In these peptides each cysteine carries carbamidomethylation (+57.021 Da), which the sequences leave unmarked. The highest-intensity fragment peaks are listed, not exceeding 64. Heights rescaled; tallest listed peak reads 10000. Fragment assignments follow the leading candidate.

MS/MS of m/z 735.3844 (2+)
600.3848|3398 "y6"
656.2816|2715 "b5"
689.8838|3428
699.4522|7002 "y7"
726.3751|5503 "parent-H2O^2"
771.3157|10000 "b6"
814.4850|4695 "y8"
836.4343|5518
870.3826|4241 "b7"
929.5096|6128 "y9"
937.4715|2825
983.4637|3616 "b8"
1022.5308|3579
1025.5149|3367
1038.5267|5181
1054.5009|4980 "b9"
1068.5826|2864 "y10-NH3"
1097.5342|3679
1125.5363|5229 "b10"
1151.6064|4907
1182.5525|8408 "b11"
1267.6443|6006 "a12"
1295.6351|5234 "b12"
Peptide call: [Gln->pyro-Glu]-QCLRDDVLAAGIR
Confidence in the match: 0.99
Other contenders: none close
Calculated monoisotopic mass: 1468.7456 Da
Precursor mass error: +5.8 ppm
Bond coverage: 9 of 12
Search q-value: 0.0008
Residues whose order the peaks leave open: Q1-R4

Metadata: Material from Arabidopsis thaliana was analysed. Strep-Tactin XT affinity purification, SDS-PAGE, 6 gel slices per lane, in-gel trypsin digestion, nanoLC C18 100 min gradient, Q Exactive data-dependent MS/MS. The sample: material: rosette leaf, StrepTactin affinity eluate. Proteins were subjected to digestion with trypsin. What were the spectra measured on? Q Exactive.